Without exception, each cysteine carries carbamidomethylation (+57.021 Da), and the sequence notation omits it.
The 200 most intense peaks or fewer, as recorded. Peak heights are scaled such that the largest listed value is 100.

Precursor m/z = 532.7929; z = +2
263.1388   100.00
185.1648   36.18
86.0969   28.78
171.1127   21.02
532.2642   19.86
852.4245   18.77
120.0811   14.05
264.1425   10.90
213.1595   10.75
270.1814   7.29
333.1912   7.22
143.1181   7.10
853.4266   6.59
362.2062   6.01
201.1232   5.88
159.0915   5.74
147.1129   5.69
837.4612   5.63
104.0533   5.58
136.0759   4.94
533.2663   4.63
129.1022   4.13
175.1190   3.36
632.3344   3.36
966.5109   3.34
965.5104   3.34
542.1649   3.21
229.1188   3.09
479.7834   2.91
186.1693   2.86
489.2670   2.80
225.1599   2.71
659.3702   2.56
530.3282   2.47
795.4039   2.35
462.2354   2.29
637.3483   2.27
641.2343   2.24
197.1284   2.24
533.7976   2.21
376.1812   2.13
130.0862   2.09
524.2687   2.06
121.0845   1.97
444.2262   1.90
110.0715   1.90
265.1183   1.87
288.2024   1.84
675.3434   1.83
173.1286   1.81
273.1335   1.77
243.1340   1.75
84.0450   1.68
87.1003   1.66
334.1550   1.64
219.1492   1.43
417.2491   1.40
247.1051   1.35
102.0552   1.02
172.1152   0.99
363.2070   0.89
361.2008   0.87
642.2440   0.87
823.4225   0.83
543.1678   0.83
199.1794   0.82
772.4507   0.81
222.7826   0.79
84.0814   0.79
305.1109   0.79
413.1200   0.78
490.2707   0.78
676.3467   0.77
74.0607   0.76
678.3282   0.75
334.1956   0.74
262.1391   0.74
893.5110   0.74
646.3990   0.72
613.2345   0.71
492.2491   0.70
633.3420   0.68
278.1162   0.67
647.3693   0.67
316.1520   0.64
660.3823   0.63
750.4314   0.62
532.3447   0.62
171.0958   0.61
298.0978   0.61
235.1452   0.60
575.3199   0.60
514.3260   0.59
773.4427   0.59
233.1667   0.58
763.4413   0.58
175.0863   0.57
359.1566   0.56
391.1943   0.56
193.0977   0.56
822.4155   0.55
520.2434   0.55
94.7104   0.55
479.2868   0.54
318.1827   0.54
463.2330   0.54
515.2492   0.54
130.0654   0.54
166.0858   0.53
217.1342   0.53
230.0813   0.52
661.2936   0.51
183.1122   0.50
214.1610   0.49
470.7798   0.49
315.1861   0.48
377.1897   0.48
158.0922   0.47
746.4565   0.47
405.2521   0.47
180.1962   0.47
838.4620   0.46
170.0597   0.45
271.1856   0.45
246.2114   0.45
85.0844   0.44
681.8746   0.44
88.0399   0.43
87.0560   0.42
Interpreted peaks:
m/z 147.1129: y1
m/z 333.1912: y2
m/z 462.2354: y3
m/z 575.3199: y4
m/z 632.3344: y5
m/z 795.4039: y6
m/z 852.4245: y7
m/z 965.5104: y8
m/z 213.1595: b2
m/z 270.1814: b3
m/z 129.1022: y1-H2O
m/z 130.0862: y1-NH3
m/z 444.2262: y3-H2O
m/z 185.1648: a2
m/z 278.1162: int GYG
m/z 84.0450: immonium E-H2O
m/z 84.0814: immonium K-NH3
m/z 86.0969: immonium L/I
m/z 102.0552: immonium E
m/z 136.0759: immonium Y
m/z 159.0915: immonium W
m/z 87.1003: immonium L/I 13C
m/z 186.1693: a2 13C
m/z 214.1610: b2 13C
m/z 271.1856: b3 13C
m/z 334.1956: y2 13C
m/z 633.3420: y5 13C
m/z 853.4266: y7 13C
m/z 966.5109: y8 13C
Best hit: VLGYGLEWK 99%
Chemical formula: C52H77N11O13 | Monoisotopic mass: 1063.5702 Da | Mass error: +1.0 ppm | Share of listed intensity explained: 36% | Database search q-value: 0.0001 | Protein: Fe2OG dioxygenase domain-containing protein (PSYICH_LOCUS13882, A0A9P0GJZ7) | Location: 54-62 | Species: Psylliodes chrysocephalus | Observed mass: 1063.571 Da
Probable co-eluting peptide: HCDEVMFWINDK/3 at m/z 531.90, with y2 262.1391, b2 298.0978, y3 376.1812, y4 489.2670, b4 542.1649, b5 641.2343, y5 675.3434, y6 822.4155

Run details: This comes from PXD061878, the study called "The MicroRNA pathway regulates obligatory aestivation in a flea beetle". The sample originates from Psylliodes chrysocephalus. Sample conditions: material: whole body, adult females (pool of 4). Cleavage enzyme: trypsin. The spectra come from Q Exactive, and fragmentation was by HCD.